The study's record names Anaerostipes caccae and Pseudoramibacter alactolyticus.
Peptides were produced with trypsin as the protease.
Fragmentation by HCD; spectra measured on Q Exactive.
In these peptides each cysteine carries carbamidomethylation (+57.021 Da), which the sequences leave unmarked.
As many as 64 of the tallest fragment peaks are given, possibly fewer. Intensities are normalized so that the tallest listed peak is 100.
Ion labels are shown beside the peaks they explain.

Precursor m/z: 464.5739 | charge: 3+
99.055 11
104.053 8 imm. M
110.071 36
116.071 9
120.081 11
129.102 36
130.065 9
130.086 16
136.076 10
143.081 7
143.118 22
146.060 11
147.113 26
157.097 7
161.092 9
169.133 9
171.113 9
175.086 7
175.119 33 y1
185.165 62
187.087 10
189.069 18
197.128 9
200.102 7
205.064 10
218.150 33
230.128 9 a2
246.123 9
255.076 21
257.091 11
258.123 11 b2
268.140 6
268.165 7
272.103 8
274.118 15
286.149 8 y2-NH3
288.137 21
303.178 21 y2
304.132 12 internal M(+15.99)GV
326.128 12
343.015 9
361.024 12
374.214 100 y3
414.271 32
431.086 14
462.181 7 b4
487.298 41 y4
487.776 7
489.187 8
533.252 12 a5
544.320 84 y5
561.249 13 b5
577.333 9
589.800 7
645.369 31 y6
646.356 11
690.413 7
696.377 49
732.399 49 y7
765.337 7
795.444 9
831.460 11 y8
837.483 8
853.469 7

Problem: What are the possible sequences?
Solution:
1. AWM(+15.99)GVVSTGLAQR, probability 0.95

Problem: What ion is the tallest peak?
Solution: You are looking at y3 at m/z 374.214, which corresponds to the last 3 residues (AQR), charge 1+.

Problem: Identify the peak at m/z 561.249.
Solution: m/z 561.249 is identified as b5, representing the first 5 residues (AWMGV), charge 1+.

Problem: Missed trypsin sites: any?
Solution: Zero missed sites.

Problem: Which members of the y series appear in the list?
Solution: y1, y2, y3, y4, y5, y6, y7 and y8.